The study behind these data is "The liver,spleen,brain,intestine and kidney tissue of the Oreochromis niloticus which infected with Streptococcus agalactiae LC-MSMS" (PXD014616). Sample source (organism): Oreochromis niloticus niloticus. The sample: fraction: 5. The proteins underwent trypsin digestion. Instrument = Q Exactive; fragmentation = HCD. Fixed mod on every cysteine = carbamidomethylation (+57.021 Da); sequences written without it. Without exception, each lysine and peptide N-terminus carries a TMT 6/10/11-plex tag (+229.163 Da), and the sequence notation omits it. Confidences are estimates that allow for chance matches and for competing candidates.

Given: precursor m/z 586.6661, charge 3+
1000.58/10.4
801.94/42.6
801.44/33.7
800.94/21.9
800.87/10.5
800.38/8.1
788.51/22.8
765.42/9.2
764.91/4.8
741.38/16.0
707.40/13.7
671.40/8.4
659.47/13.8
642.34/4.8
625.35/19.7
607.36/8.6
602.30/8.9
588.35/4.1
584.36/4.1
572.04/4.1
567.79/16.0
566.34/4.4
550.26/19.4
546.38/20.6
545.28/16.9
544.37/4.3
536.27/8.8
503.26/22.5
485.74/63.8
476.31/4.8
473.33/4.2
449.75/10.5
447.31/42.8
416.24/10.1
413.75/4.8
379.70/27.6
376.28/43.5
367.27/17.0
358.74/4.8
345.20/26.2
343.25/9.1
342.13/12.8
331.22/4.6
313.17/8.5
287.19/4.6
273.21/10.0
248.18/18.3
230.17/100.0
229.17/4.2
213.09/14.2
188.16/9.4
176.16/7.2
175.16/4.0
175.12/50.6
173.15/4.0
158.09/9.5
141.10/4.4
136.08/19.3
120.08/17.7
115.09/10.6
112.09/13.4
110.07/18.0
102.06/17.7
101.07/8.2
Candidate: DAEGRPDEIVAK
Est. probability: 99%
Precursor error: +2.3 ppm; Bond coverage: 10 of 11; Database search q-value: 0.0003; From protein: Ubiquitin carboxyl-terminal hydrolase (usp4, A0A669C9F5); Residues: 436-447; Taxon: Oreochromis niloticus; Neutral mass: 1756.976 Da
Peak assignments: imm. E (102.06), imm. R-NH3 (112.09), cleaved tag (230.17), int PDE (342.13), b1+ (345.20), y1+ (376.28), b5++ (379.70), b2+ (416.24), y2+ (447.31), b7++ (485.74), b3+ (545.28), y3+ (546.38), b8++ (550.26), b4+ (602.30), y9++ (607.36), y4+ (659.47), y11++ (707.40), b5-NH3+ (741.38), y5+ (788.51), y7+ (1000.58)